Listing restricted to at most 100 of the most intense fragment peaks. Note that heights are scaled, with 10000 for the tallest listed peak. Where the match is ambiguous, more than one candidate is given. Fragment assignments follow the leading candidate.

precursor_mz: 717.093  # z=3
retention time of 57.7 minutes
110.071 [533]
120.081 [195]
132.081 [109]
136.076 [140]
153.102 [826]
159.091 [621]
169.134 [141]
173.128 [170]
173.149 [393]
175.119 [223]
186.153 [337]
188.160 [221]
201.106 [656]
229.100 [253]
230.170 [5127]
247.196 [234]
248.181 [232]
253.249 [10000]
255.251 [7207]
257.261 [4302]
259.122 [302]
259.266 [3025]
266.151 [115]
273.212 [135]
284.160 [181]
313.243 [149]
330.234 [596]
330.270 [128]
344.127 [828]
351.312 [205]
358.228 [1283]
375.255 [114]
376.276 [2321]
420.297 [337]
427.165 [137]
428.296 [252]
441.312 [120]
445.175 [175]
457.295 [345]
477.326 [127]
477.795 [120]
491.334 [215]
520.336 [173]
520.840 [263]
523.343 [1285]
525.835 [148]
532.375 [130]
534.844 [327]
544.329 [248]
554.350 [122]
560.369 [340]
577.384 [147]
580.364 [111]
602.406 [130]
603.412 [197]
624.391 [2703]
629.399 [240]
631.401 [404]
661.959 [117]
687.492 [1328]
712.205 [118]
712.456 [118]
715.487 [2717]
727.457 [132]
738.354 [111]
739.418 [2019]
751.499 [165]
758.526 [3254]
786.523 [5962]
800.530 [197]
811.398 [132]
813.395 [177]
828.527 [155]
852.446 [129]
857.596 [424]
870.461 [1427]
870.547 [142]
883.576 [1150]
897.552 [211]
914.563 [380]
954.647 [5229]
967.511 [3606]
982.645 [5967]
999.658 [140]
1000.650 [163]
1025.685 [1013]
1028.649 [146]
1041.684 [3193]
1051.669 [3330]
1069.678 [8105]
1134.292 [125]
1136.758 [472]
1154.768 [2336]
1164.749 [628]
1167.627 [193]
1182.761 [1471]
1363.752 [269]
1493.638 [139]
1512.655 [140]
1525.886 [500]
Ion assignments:
y1 +K(tmt) 376.276
y2 +F 523.343
y3 +T 624.391
y4 +D 739.418
y5 +M 870.461
y6 +P 967.511
y8 +SL 1167.627
y10 +PV 1363.752
b1 +(tmt)-Q 358.228
b2 +K(tmt) 715.487
b3 +A 786.523
b4 +P 883.576
b5 +V 982.645
b6 +S 1069.678
b7 +L 1182.761
b10 +PMD 1525.886
y5-H2O 852.446
b6-H2O 1051.669
b7-H2O 1164.749
b8-H2O++ 631.401
a1 330.234
a2 687.492
a3 758.526
a5 954.647
a6 1041.684
a7 1154.768
int PM-CO 201.106
int PM 229.100
int PVS-H2O 266.151
int PVS 284.160
int PMD 344.127
int PMDT 445.175
imm. F 120.081
whole tag 230.170
Best candidate: (tmt)-QK(tmt)APVSLPMDTFK(tmt) (very high)
PTMs: a TMT 6/10/11-plex tag on the N-terminus, a TMT 6/10/11-plex tag on K2 and a TMT 6/10/11-plex tag on K13 | Cleavages seen: 12 of 12 | Observed mass: 2148.257 Da

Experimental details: The biological source of the sample is Lathyrus oleraceus subsp. oleraceus. Sample details: material: seed protein isolate. Proteins were digested with trypsin. Acquisition instrument: Q Exactive.